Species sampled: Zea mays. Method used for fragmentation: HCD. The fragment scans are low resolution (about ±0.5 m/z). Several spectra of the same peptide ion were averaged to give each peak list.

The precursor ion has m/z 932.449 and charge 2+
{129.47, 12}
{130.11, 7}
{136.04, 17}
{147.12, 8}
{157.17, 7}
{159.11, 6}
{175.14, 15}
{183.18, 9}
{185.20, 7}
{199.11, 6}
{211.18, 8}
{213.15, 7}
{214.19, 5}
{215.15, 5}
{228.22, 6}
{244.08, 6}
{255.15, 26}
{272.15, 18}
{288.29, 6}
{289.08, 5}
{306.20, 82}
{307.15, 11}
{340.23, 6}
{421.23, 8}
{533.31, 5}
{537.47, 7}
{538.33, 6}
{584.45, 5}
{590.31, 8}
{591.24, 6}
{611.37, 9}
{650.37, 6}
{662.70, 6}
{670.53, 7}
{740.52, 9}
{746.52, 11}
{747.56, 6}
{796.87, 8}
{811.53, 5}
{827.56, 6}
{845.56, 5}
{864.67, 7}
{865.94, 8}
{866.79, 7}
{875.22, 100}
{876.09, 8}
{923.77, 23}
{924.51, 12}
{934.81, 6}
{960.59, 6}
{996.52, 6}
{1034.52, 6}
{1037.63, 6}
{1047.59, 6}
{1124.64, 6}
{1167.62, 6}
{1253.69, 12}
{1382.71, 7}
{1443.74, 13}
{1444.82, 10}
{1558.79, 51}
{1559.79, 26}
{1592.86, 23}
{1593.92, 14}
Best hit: DRPIEESLNLFEDMR
Confidence in the match: very strong
Molecular formula: C79H126N22O28S
Theoretical neutral mass: 1862.8833 Da
Share of listed intensity explained: 66%
Bonds covered: 11 of 14
Ion assignments:
{129.47, 12} unknown
{130.11, 7} unknown
{136.04, 17} unknown
{147.12, 8} unknown
{157.17, 7} y1-18
{159.11, 6} unknown
{175.14, 15} y1
{183.18, 9} unknown
{185.20, 7} unknown
{199.11, 6} unknown
{211.18, 8} unknown
{213.15, 7} unknown
{214.19, 5} unknown
{215.15, 5} unknown
{228.22, 6} unknown
{244.08, 6} a2
{255.15, 26} b2-17
{272.15, 18} b2
{288.29, 6} y2-18
{289.08, 5} unknown
{306.20, 82} y2
{307.15, 11} unknown
{340.23, 6} unknown
{421.23, 8} y3
{533.31, 5} y4-17
{537.47, 7} unknown
{538.33, 6} unknown
{584.45, 5} unknown
{590.31, 8} unknown
{591.24, 6} unknown
{611.37, 9} b5
{650.37, 6} unknown
{662.70, 6} unknown
{670.53, 7} unknown
{740.52, 9} b6
{746.52, 11} unknown
{747.56, 6} unknown
{796.87, 8} y13(2+)
{811.53, 5} unknown
{827.56, 6} b7
{845.56, 5} unknown
{864.67, 7} unknown
{865.94, 8} y14-18(2+)
{866.79, 7} unknown
{875.22, 100} y14(2+)
{876.09, 8} unknown
{923.77, 23} p-18(2+)
{924.51, 12} y7
{934.81, 6} unknown
{960.59, 6} unknown
{996.52, 6} unknown
{1034.52, 6} unknown
{1037.63, 6} unknown
{1047.59, 6} unknown
{1124.64, 6} y9
{1167.62, 6} b10
{1253.69, 12} y10
{1382.71, 7} y11
{1443.74, 13} b12
{1444.82, 10} b12 M+1
{1558.79, 51} b13
{1559.79, 26} b13 M+1
{1592.86, 23} y13
{1593.92, 14} y13 M+1